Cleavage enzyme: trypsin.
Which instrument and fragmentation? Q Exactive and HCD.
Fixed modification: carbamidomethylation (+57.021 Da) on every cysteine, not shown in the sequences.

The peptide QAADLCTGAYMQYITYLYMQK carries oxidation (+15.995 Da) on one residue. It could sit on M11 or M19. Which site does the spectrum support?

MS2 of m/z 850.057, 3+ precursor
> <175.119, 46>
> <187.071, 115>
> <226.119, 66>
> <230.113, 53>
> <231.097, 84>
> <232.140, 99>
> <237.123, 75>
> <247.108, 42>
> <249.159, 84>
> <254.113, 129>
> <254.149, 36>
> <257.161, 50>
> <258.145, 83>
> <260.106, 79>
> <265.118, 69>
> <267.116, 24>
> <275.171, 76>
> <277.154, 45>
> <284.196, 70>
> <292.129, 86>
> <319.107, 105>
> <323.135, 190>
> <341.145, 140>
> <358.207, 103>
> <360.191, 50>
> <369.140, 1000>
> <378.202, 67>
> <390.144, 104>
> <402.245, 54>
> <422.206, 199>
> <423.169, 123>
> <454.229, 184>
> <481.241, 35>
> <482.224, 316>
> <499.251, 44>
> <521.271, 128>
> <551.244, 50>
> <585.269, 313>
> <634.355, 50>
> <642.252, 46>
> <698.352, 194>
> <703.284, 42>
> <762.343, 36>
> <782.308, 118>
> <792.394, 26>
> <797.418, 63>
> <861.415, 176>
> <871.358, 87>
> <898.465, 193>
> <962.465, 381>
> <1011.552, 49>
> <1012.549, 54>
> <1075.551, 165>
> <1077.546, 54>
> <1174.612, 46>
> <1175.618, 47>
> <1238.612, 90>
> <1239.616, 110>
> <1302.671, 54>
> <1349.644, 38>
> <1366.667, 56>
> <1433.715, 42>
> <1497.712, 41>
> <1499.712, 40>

M19 fits y3 at 422.206, y4 at 585.269 and y7 at 962.465; the alternative, M11, fails to. Assigned site M19: QAADLCTGAYMQYITYLYM(+15.99)QK.

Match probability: 99%
Peak identities:
- int(AD), 187.071
- int(TGA), 230.113
- int(TY-CO), 237.123
- int(TY-H2O), 247.108
- int(YI-CO), 249.159
- b3-NH3, 254.113
- y2-H2O, 257.161
- y2-NH3, 258.145
- int(MQ), 260.106
- int(TY), 265.118
- y2, 275.171
- int(YI), 277.154
- int(QY), 292.129
- int(CTG), 319.107
- y3-CH4SO, 358.207
- int(YIT-H2O), 360.191
- b4-NH3, 369.140
- int(YIT), 378.202
- int(CTGA), 390.144
- y3, 422.206
- int(YMQ), 423.169
- b5-H2O, 481.241
- b5-NH3, 482.224
- b5, 499.251
- y4-CH4SO, 521.271
- y4, 585.269
- y5-CH4SO, 634.355
- b6-NH3, 642.252
- y5, 698.352
- y6-CH4SO, 797.418
- y6, 861.415
- b9-NH3, 871.358
- y7-CH4SO, 898.465
- y7, 962.465
- y8-CH4SO, 1011.552
- y8-CH4SO M+1, 1012.549
- y8, 1075.551
- y9-CH4SO, 1174.612
- y9-CH4SO M+1, 1175.618
- y9, 1238.612
- y9 M+1, 1239.616
- y10-CH4SO, 1302.671
- y10-NH3, 1349.644
- y10, 1366.667
- y11-CH4SO, 1433.715
- y11, 1497.712